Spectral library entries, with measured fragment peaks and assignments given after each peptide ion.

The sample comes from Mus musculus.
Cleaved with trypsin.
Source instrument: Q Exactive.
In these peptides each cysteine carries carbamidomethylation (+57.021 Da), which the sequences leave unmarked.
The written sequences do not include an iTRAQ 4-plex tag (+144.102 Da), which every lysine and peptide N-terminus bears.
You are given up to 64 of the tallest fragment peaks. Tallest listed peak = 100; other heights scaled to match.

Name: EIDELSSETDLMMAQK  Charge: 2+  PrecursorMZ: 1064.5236
> 120.080 4
> 136.076 4
> 138.055 5
> 145.109 34 (whole tag)
> 175.119 11
> 201.123 3 (internal-LS)
> 217.081 5 (internal-SE)
> 228.182 7
> 229.118 4 (internal-ID)
> 230.198 3
> 245.076 6 (internal-DE)
> 246.156 42 (a1)
> 258.194 6
> 273.148 3
> 274.152 70 (b1)
> 291.214 51 (y1)
> 300.119 3
> 330.166 6 (internal-ELS)
> 358.160 6 (internal-IDE)
> 359.240 7 (a2)
> 363.167 3
> 386.254 5
> 387.235 29 (b2)
> 401.175 3
> 401.263 10 (y2-H2O)
> 402.246 32 (y2-NH3)
> 404.262 4
> 419.273 15 (y2)
> 433.157 5 (internal-SETD)
> 484.252 4 (b3-H2O)
> 490.310 37 (y3)
> 501.261 6
> 502.177 6
> 502.263 100 (b3)
> 514.310 4
> 520.190 3
> 571.331 5
> 603.308 12 (a4)
> 613.291 3 (b4-H2O)
> 615.262 3
> 621.350 25 (y4)
> 630.310 3
> 631.306 72 (b4)
> 677.372 4
> 716.395 6 (a5)
> 734.393 4
> 744.389 21 (b5)
> 752.390 17 (y5)
> 764.310 3
> 813.411 9 (b6-H2O)
> 831.421 9 (b6)
> 865.474 15 (y6)
> 882.436 3
> 892.465 3
> 900.443 4 (b7-H2O)
> 1081.548 4 (y8)
> 1096.553 7
> 1209.639 4
> 1245.558 3 (b10-H2O)
> 1263.568 7 (b10)
> 1280.675 24
> 1297.630 4 (y10)
> 1384.659 4 (y11)
> 1395.696 6
Assignment confidence: 99%

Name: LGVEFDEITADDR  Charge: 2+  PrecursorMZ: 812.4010
> 110.071 34
> 112.087 7 (imm(R-NH3))
> 120.081 12 (imm(F))
> 136.076 21
> 145.108 26 (whole tag)
> 145.114 11
> 158.093 14 (y1-NH3)
> 175.119 100 (y1)
> 215.139 7
> 221.103 8
> 228.052 8
> 230.197 8 (a1)
> 232.141 14
> 258.193 12 (b1)
> 260.136 10
> 272.135 11 (y2-H2O)
> 273.120 8 (y2-NH3)
> 289.162 20
> 290.146 72 (y2)
> 291.214 12
> 315.216 11 (b2)
> 331.209 10
> 386.289 24 (a3)
> 392.146 9 (internal-EFD)
> 402.247 15
> 408.710 8
> 414.284 19 (b3)
> 422.707 20
> 431.238 13
> 450.227 7
> 451.717 6
> 464.226 18
> 464.727 19
> 473.231 10
> 473.733 12
> 485.284 15
> 503.294 11
> 522.232 10
> 543.327 19 (b4)
> 572.353 7
> 578.306 9
> 690.338 9 (y6)
> 707.349 25
> 785.394 8
> 805.427 8 (b6)
> 806.427 15
> 814.396 35
> 819.384 9 (y7)
> 820.387 18
> 935.467 7
> 936.471 7
> 949.477 8
> 950.481 10
> 1082.482 9
> 1083.487 11
> 1103.584 8
> 1104.590 18
> 1167.555 8
> 1211.526 7
> 1212.526 13
> 1337.658 7
> 1367.619 8
> 1368.619 22
> 1481.701 25
Assignment confidence: 99%

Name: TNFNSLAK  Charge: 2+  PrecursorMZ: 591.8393
> 110.071 4
> 120.081 5 (imm(F))
> 136.076 3
> 145.108 38 (whole tag)
> 163.119 4
> 175.119 7
> 202.082 3 (internal-NS)
> 216.098 4
> 218.162 38 (a1)
> 228.146 4
> 228.183 11
> 234.124 3 (internal-NF-CO)
> 246.157 32 (b1)
> 246.193 3
> 262.119 7 (internal-NF)
> 263.114 7
> 290.113 4
> 291.215 100 (y1)
> 301.199 4
> 315.165 3 (internal-NSL)
> 331.140 3 (internal-FNS-H2O)
> 332.205 5 (a2)
> 349.150 3 (internal-FNS)
> 360.200 20 (b2)
> 362.252 70 (y2)
> 370.257 3
> 388.268 90
> 389.182 5
> 393.225 3
> 463.193 3 (internal-NFNS)
> 475.336 25 (y3)
> 479.274 28 (a3)
> 507.269 18 (b3)
> 522.268 5
> 544.358 4 (y4-H2O)
> 562.369 32 (y4)
> 579.291 7
> 582.834 8 (precursor-H2O++)
> 583.328 15 (precursor-NH3++)
> 621.312 20 (b4)
> 642.358 3
> 658.401 3 (y5-H2O)
> 659.385 8 (y5-NH3)
> 676.412 28 (y5)
> 679.364 3
> 680.350 5 (a5)
> 687.380 3
> 690.334 14 (b5-H2O)
> 708.344 16 (b5)
> 776.404 3
> 793.385 4
> 794.386 11
> 803.418 7 (b6-H2O)
> 804.409 3 (b6-NH3)
> 821.428 5 (b6)
> 823.481 18 (y6)
> 892.466 5 (b7)
> 920.498 6 (y7-NH3)
> 937.523 21 (y7)
> 948.493 3
> 1020.560 7
> 1021.548 11
> 1037.568 3
> 1038.571 51
Assignment confidence: 99%